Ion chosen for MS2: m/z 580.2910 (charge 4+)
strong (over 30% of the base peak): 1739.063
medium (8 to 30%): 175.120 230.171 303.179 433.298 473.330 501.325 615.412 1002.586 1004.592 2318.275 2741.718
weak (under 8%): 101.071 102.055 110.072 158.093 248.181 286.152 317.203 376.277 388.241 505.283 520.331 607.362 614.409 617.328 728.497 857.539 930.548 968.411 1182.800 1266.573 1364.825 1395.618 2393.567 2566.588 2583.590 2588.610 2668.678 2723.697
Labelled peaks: 376.277 y1 +K[+229.1629]; 433.298 y2 +G; 520.331 y3 +S; 607.362 y4 +S; 968.411 b8-NH3; 1266.573 b11-H2O; 1395.618 b12-H2O; 101.071 a1; 102.055 E immonium; 230.171 tag ion
ID: QAQQERDELADEIANSSGK[+229.1629] - 60%

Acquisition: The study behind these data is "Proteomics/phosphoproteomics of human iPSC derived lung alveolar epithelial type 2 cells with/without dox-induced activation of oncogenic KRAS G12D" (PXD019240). The sample derives from Homo sapiens. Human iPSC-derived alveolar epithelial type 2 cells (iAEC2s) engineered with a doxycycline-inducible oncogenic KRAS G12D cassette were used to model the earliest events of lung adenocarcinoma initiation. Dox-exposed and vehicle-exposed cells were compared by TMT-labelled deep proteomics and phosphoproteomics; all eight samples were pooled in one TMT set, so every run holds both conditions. Sample conditions: strain: iPSC line with NKX2-1 GFP and SFTPC tdTomato reporters; material: iPSC-derived alveolar epithelial type 2 cells; genotype: doxycycline-inducible KRAS G12D in AAVS1; extract: whole proteome; tmt mix: doxycycline vs vehicle. The digesting enzyme was trypsin. Measured on Q Exactive HF-X. Peaks come from MaxQuant's processed lists, in which most multiply charged fragments are given as 1+.